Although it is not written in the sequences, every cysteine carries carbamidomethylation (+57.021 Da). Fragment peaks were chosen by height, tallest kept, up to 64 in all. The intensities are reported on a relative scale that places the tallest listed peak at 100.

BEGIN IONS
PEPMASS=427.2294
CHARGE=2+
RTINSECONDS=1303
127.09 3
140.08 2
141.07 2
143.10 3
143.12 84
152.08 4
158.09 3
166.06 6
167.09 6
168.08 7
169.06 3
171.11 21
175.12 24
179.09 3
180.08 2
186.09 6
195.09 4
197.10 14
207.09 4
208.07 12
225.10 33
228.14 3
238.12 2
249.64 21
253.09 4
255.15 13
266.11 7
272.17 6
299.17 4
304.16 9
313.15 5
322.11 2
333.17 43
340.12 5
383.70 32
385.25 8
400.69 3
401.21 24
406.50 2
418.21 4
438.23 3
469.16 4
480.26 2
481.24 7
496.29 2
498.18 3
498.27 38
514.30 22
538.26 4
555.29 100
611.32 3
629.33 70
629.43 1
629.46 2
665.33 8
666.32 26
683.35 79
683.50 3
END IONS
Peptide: AVQGPPER
Estimated probability: 99%
Close rivals: -
Molecular formula: C36H60N12O12
Precursor mass error: -1.3 ppm
Cleavages seen: 6 of 7
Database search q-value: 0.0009
Precursor neutral mass: 852.444 Da
Specificity: one end was not made by the enzyme
Assignments: 555.29 = y5 | 143.12 = a2 | 683.35 = y6 | 333.17 = y6-H2O++ | 498.27 = y4 | 666.32 = y6-NH3 | 401.21 = y3 | 175.12 = y1 | 171.11 = b2 | 249.64 = y4++ | 304.16 = y2 | 665.33 = y6-H2O | 481.24 = y4-NH3 | 186.09 = QG internal | 538.26 = y5-NH3 | 299.17 = b3 | 158.09 = y1-NH3 | 228.14 = VQ internal | 480.26 = y4-H2O

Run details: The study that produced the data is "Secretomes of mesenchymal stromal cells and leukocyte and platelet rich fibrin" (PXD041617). Sample from Homo sapiens. The sample: material: L-PRF conditioned medium; extract: conditioned medium, 3 kDa ultrafiltration. Proteins were cut into peptides with trypsin. How were the spectra acquired? On LTQ Orbitrap Elite, using HCD.